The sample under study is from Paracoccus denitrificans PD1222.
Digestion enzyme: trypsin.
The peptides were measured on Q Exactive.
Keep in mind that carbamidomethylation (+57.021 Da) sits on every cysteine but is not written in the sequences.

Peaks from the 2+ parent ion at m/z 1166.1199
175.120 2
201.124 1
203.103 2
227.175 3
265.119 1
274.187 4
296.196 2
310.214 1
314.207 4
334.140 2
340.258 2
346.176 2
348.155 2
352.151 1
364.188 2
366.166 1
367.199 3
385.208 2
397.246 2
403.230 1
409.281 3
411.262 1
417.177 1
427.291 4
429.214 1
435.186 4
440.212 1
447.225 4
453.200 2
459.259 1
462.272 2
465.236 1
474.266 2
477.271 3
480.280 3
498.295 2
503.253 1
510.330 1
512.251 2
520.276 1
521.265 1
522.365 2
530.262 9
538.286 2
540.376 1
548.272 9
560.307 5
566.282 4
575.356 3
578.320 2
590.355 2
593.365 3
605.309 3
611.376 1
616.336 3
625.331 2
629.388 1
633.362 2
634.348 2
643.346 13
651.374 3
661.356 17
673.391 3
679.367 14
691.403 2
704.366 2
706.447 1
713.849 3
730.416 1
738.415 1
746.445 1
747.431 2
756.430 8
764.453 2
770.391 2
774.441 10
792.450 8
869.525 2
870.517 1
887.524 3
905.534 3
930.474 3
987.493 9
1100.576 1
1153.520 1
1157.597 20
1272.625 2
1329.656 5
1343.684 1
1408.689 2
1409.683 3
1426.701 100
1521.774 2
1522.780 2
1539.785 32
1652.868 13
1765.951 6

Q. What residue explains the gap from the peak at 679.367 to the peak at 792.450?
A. For a gap of 113.083, the match is leucine or isoleucine (L/I), with residue mass 113.084.

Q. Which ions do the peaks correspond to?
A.
175.120 → y1
274.187 → y2
403.230 → y3
474.266 → y4
605.309 → y5
930.474 → y8
987.493 → y9
1100.576 → y10
1157.597 → y11
1272.625 → y12
1329.656 → y13
1426.701 → y14
713.849 → y14²⁺
1539.785 → y15
770.391 → y15²⁺
1652.868 → y16
1765.951 → y17
203.103 → b2
366.166 → b3
453.200 → b4
566.282 → b5
679.367 → b6
792.450 → b7
905.534 → b8
1408.689 → y14-H2O
1409.683 → y14-NH3
1521.774 → y15-H2O
348.155 → b3-H2O
435.186 → b4-H2O
548.272 → b5-H2O
661.356 → b6-H2O
774.441 → b7-H2O
887.524 → b8-H2O
538.286 → a5
651.374 → a6
764.453 → a7
201.124 → internal-SL
227.175 → internal-LL
265.119 → internal-TY
296.196 → internal-SLL-H2O
314.207 → internal-SLL
334.140 → internal-TYS-H2O
340.258 → internal-LLI
346.176 → internal-YSL-H2O
352.151 → internal-TYS
364.188 → internal-YSL
427.291 → internal-SLLI
440.212 → internal-PGDGI
465.236 → internal-TYSL
477.271 → internal-YSLL
1522.780 → y15-H2O M+1

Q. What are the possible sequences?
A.
1) TTYSLLILPGDGIGPEVMAEVR (confidence 99%)